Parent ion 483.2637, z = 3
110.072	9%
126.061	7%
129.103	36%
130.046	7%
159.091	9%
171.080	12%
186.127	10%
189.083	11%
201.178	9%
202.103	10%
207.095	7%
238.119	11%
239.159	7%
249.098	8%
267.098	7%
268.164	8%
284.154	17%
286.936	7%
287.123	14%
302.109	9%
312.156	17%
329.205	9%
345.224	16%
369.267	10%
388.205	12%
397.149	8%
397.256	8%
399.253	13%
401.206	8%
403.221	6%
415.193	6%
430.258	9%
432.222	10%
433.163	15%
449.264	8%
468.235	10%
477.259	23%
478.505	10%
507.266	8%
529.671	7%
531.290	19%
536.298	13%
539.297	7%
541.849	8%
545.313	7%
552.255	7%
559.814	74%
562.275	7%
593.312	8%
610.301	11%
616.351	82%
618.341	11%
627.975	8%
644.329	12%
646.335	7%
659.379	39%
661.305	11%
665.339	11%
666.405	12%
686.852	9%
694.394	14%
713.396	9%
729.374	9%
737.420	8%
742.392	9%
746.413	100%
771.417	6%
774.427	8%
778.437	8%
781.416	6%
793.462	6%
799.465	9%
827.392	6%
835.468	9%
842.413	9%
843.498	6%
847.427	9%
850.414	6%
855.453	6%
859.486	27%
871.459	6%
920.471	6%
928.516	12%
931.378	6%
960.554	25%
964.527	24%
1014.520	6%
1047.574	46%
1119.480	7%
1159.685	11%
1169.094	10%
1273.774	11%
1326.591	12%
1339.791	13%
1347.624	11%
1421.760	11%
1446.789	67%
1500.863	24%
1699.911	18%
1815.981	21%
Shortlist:
1. DTLASTLSKVREQ (prob. 0.99)
Molecular formula: C60H106N18O23 | Theoretical neutral mass: 1446.7678 Da | Mass error: +1.0 ppm | Share of listed intensity explained: 37% | Cleavages seen: 9 of 12 | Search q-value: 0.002 | Protein match: Apolipoprotein A-I (APOA1, P15497) | Order not fixed by the main ion series: D1-T2, R11-Q13
Peak assignments: y1-NH3 at 130.05; a2 at 189.08; b3-H2O at 312.16; b4 at 401.21; y3-NH3 at 415.19; y7++ at 430.26; y3 at 432.22; prec-H2O+++ at 477.26; y4 at 531.29; y10++ at 559.81; y11++ at 616.35; y5 at 659.38; y6-NH3 at 729.37; y6 at 746.41; b8-H2O at 771.42; y7 at 859.49; y8 at 960.55; y9 at 1047.57

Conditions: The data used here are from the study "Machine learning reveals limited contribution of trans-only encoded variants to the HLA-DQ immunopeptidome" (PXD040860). organism=Homo sapiens. Conditions of this sample: run type: fraction series; strain: IHW09013; material: HLA-homozygous B lymphoblastoid cells; medium: RPMI with 15% fetal bovine serum and sodium pyruvate; extract: HLA-DQ-bound peptides (SPVL3 antibody affinity eluate); fraction: RP-HPLC fraction 21. Protease digestion: not performed. Acquired on TripleTOF 5600.